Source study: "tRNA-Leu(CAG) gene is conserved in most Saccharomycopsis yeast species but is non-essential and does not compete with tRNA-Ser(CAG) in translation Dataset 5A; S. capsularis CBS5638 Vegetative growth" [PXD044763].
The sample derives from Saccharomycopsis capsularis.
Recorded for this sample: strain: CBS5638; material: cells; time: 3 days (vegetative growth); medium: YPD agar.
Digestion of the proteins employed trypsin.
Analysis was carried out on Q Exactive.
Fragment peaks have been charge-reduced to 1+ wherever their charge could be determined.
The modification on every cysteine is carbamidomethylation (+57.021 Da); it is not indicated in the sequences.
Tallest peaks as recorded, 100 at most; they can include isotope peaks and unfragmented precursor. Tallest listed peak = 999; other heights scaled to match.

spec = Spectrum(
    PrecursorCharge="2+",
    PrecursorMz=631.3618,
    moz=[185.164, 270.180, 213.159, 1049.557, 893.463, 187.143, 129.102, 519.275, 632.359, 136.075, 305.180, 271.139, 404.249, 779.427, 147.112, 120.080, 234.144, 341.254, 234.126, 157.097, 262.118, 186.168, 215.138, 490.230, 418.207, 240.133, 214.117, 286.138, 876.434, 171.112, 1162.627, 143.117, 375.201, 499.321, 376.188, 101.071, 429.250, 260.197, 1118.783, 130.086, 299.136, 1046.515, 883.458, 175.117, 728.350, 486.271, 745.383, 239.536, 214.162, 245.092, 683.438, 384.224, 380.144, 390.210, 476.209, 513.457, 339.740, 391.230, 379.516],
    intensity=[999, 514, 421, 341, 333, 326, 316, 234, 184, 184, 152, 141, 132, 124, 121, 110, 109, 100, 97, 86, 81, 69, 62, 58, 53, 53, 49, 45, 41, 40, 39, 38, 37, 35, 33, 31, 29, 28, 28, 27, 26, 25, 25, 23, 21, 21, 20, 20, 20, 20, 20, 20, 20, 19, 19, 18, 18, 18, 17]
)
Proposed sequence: VLGVNFIDVASK (99%)
Chemical formula: C58H96N14O17
Calculated monoisotopic mass: 1260.7078 Da
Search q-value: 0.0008
Source protein: Carbamoyl phosphate synthase arginine-specific large chain (DASC09_018130, A0AAV5QI21)
Position in protein: 905-916
Measured neutral mass: 1260.709 Da
Residues whose order the peaks leave open: V1-L2, F6-I7
What each peak is:
- 147.112: y1
- 234.144: y2
- 305.180: y3
- 404.249: y4
- 519.275: y5
- 779.427: y7
- 893.463: y8
- 1049.557: y10
- 213.159: b2
- 270.180: b3
- 129.102: y1-H2O
- 130.086: y1-NH3
- 876.434: y8-NH3
- 185.164: a2
- 143.117: int(LG-CO)
- 157.097: int(GV)
- 171.112: int(LG)
- 214.117: int(VN)
- 262.118: int(NF)
- 271.139: int(GVN)
- 286.138: int(DVA)
- 375.201: int(NFI)
- 376.188: int(FID)
- 384.224: int(LGVN)
- 418.207: int(GVNF)
- 490.230: int(NFID)
- 120.080: Imm-F
- 186.168: a2 13C
- 214.162: b2 13C